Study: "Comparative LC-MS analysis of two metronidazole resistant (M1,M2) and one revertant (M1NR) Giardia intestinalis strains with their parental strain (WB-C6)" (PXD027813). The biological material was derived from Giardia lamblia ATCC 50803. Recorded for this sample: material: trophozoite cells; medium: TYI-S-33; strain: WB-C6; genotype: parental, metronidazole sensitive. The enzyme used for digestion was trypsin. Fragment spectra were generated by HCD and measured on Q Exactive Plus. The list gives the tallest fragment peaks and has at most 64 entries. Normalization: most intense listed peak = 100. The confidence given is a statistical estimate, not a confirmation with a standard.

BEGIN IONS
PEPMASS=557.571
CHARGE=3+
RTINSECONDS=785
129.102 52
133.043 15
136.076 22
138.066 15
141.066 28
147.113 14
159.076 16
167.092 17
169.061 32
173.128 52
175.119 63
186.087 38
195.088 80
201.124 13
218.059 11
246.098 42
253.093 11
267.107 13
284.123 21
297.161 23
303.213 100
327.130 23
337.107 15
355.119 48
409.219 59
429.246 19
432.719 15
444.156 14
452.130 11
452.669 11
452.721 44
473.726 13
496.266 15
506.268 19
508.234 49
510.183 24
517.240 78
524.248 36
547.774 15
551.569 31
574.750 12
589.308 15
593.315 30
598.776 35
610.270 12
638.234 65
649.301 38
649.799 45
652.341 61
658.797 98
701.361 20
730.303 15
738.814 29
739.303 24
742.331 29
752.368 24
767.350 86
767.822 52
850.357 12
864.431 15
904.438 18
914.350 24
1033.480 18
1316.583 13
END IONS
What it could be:
- HGC[Carbamidomethyl]PADEHDKDFSR, probability 0.99
Mods: carbamidomethylation on C3
Elemental formula: C68H99N23O25S
Calculated monoisotopic mass: 1669.6903 Da
Matched intensity: 53%
Backbone bonds with an ion: 11 of 13
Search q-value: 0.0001
Protein's organism: Giardia intestinalis
Residues whose order the peaks leave open: H1-G2, F12-S13
Fragment annotation:
| m/z | ion |
|---|---|
| 133.043 | imm. C(cam) |
| 167.092 | a2+ |
| 169.061 | b3-H2O++ |
| 175.119 | y1+ |
| 195.088 | b2+ |
| 218.059 | GC[Carbamidomethyl] internal |
| 253.093 | HD internal |
| 267.107 | EH internal |
| 284.123 | PAD internal |
| 337.107 | b3-H2O+ |
| 355.119 | b3+ |
| 409.219 | y3+ |
| 444.156 | C[Carbamidomethyl]PAD internal |
| 452.669 | b8++ |
| 452.721 | y7++ |
| 508.234 | y8-H2O++ |
| 510.183 | b9++ |
| 517.240 | y8++ |
| 524.248 | y4+ |
| 551.569 | prec-H2O+++ |
| 574.750 | y9++ |
| 610.270 | y10++ |
| 638.234 | b6+ |
| 649.799 | y11-H2O++ |
| 652.341 | y5+ |
| 658.797 | y11++ |
| 730.303 | y12-NH3++ |
| 738.814 | y12++ |
| 904.438 | y7+ |
| 1033.480 | y8+ |
| 1316.583 | y11+ |